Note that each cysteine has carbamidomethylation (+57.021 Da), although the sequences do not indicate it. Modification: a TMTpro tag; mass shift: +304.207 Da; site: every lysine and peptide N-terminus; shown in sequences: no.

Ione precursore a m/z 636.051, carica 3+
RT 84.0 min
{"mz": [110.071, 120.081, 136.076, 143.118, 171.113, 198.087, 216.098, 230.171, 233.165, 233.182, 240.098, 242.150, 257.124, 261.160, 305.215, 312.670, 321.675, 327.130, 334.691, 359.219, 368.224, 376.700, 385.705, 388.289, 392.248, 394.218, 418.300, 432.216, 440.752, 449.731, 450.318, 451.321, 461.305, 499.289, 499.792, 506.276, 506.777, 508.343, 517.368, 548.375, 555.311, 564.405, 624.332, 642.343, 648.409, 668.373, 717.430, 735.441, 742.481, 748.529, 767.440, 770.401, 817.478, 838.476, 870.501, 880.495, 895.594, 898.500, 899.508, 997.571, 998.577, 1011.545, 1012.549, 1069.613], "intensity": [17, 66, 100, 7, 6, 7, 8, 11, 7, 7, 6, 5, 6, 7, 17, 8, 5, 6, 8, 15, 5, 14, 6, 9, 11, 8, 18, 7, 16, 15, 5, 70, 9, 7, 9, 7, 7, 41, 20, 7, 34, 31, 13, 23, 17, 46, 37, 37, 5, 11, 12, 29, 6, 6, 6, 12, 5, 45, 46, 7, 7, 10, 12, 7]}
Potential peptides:
* SYSQQLFLALK (confident, 99%)
PTMs: only the fixed ones
Elemental formula: C77[13C]14H146N16[15N]4O23
Share of listed intensity explained: 40%
Backbone bonds with an ion: 8 of 10
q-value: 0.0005
Source protein: Serine/threonine-protein kinase PRP4 homolog (PRP4K, Q13523)
Species: Homo sapiens
Neutral mass: 1905.131 Da
Explained peaks:
120.081 → Imm-F
136.076 → Imm-Y
305.215 → intact tag
392.248 → b1
451.321 → y1
555.311 → b2
564.405 → y2
624.332 → b3-H2O
642.343 → b3
748.529 → y4
770.401 → b4
895.594 → y5
1011.545 → b6
1012.549 → b6 13C

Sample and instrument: Sample from Homo sapiens. Sample details: material: cells. Peptides were generated by digestion with trypsin. For these spectra the fragmentation method was HCD.